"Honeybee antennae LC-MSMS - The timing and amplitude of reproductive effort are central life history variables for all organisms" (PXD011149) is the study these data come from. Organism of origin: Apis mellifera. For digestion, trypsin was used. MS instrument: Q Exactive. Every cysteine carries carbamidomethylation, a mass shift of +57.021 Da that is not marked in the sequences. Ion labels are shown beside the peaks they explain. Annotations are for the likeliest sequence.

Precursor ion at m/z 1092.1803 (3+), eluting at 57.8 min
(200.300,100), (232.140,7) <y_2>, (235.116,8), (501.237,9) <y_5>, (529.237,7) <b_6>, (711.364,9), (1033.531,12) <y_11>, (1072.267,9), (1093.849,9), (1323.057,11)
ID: GPGGPYPGPPGSYAPGNYAPHYSGPPAPLGPDGR
ID confidence: 60%
Other possibilities: something else, 40%